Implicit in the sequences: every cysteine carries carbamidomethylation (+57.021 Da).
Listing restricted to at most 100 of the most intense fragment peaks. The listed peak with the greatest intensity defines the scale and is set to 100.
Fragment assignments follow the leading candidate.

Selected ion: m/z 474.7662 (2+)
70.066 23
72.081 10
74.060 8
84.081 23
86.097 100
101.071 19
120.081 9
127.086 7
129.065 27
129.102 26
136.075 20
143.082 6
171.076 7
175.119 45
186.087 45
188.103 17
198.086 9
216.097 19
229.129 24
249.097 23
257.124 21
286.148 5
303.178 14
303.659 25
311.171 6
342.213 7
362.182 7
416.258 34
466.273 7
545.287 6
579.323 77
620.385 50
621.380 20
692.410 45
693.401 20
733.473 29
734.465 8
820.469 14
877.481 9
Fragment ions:
175.119 → y1 +R
303.178 → y2 +Q
416.258 → y3 +L
579.323 → y4 +Y
692.410 → y5 +L
820.469 → y7 +GA
877.481 → y8 +G
129.065 → b2 +AG
186.087 → b3 +G
257.124 → b4 +A
286.148 → y2-17
101.071 → a2
229.129 → a4
86.097 → imm(L/I)
136.075 → imm(Y)
Rank 1: AGGALYLQR
Estimated confidence: high
Modifications: none
Theoretical neutral mass: 947.5189 Da
Bonds covered: 8 of 8

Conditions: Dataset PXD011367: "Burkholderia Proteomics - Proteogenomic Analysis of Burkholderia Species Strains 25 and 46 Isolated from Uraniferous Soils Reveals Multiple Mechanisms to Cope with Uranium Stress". The biological source of the sample is Burkholderia sp. H5.7(2011). Recorded for this sample: strain: SRS-46; genome: SAMN08567954; material: cells; treatment: uranyl nitrate; dose: 1000 µM uranium; time: 1 day; medium: 4 M medium with 0.04% yeast extract. Protein digestion was performed with trypsin. The mass spectrometer was Q Exactive.